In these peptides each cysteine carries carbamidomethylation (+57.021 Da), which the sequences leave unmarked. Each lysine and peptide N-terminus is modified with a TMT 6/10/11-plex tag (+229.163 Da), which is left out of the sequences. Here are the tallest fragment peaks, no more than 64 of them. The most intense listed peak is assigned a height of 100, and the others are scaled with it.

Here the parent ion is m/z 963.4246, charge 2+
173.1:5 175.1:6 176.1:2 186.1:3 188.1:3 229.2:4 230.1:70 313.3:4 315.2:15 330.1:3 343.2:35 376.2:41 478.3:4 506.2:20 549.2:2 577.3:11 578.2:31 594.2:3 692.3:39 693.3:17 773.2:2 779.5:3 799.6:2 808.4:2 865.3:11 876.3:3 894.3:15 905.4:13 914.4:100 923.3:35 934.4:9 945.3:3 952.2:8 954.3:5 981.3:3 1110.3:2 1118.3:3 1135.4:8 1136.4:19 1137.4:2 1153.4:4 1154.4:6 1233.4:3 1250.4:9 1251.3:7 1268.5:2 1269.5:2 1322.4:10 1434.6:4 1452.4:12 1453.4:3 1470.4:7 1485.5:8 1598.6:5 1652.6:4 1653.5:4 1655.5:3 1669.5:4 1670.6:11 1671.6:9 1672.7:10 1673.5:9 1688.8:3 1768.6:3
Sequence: LYADSDS[Phospho]GDDSDK - 95%
Elemental formula: C71[13C]8H123N16[15N]2O35P; Bonds covered: 11 of 12; Protein: Kinesin-like protein KIF1C (KIF1C, O43896); Location: 670-682; Organism: Homo sapiens; Measured neutral mass: 1924.835 Da; Stretches of unproven order: S11-D12
Matched peaks: 376.2 y1, 578.2 y3, 693.3 y4, 808.4 y5, 865.3 y6, 343.2 b1, 506.2 b2, 577.3 b3, 692.3 b4, 779.5 b5, 894.3 b6, 1118.3 b8, 1233.4 b9, 934.4 y7-H3PO4, 1136.4 y9-H3PO4, 1322.4 y11-H3PO4, 1485.5 y12-H3PO4, 876.3 b6-H2O, 1135.4 b9-H3PO4, 1250.4 b10-H3PO4, 1452.4 b12-H3PO4, 315.2 a1, 478.3 a2, 549.2 a3, 914.4 precursor-H3PO4 2+, 954.3 precursor-H2O 2+, 1137.4 y9-H3PO4 isotope, 1453.4 b12-H3PO4 isotope

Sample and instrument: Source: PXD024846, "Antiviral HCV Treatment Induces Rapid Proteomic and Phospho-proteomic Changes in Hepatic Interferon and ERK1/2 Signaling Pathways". The analysed material came from Homo sapiens. The sample: material: liver biopsy; clinical group: chronic hepatitis C virus infection; treatment: before and after direct-acting antiviral therapy mixed in TMT plex. Data acquired on Orbitrap Fusion. Fragments were measured at unit resolution, so match them within 0.5 m/z.